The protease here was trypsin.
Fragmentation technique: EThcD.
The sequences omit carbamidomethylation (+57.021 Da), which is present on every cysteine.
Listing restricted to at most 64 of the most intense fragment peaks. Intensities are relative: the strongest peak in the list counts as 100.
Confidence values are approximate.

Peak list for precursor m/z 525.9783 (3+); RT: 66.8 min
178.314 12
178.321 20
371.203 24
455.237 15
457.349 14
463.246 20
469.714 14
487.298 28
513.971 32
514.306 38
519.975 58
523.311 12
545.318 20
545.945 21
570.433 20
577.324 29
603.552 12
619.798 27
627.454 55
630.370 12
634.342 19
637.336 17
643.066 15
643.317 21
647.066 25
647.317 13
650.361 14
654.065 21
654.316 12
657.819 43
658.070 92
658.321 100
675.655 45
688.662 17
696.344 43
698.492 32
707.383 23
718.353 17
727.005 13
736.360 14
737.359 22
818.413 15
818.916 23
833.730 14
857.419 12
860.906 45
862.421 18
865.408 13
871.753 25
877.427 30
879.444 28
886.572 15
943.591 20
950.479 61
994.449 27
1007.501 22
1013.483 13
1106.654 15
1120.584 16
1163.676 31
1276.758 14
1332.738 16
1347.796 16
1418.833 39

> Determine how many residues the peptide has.
16 residues long.

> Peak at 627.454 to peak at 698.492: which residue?
Spacing 71.038 -> alanine (A), residue mass 71.037.

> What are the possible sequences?
KVLVLGASTGYGLAAR
How sure: 0.99
Next best: -

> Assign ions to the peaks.
c4 = 457.349, y5 = 487.298, prec-18^3 = 519.975, b11^2 = 545.318, c5 = 570.433, c6 = 627.454, b13^2 = 630.370, z6 = 634.342, y6 = 650.361, c7 = 698.492, y7 = 707.383, z9 = 879.444, c9 = 886.572, c10 = 943.591, z10 = 950.479, z11 = 1007.501, c11 = 1106.654, z12 = 1120.584, c12 = 1163.676, c13 = 1276.758, z14 = 1332.738, c14 = 1347.796, c15 = 1418.833